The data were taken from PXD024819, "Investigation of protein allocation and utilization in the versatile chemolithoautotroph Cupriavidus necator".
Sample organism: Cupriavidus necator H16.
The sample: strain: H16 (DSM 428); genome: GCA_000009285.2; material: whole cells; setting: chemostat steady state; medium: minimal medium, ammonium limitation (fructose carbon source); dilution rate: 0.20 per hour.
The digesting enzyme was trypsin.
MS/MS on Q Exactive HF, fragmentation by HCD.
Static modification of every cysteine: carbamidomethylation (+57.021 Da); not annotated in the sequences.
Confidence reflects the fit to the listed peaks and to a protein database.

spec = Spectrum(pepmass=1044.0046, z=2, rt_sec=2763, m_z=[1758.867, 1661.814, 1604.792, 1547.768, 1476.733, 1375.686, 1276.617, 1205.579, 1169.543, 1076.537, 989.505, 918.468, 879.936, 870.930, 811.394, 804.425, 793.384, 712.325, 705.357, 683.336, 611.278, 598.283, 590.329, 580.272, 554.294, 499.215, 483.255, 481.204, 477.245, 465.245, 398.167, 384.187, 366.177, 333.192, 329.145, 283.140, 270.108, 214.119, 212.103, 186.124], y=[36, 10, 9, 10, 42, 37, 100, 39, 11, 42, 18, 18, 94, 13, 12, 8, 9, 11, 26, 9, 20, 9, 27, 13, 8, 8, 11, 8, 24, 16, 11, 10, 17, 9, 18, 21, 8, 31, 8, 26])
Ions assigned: 333.192 y2; 477.245 y4; 590.329 y5; 705.357 y6; 804.425 y7; 918.468 y8; 989.505 y9; 1076.537 y10; 1205.579 y11; 1276.617 y12; 1375.686 y13; 1476.733 y14; 1547.768 y15; 1604.792 y16; 1661.814 y17; 1758.867 y18; 879.936 y18²⁺; 214.119 b2; 329.145 b3; 611.278 b7; 712.325 b8; 811.394 b9; 1169.543 b13; 870.930 y18-H2O²⁺; 793.384 b9-H2O; 186.124 a2; 212.103 internal-PGG; 270.108 internal-DPG; 283.140 internal-PGGA; 384.187 internal-PGGAT; 483.255 internal-PGGATV
Match: NVDPGGATVAESANVDLGSWK, probability 0.99
Modifications: none
Molecular formula: C89H139N25O33
Calculated monoisotopic mass: 2085.9967 Da
Explained intensity: 88%
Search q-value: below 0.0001
Protein: Tol-Pal system protein TolB (tolB, Q0K7W5)
Precursor neutral mass: 2085.995 Da
Stretches of unproven order: N1-V2, G18-S19, W20-K21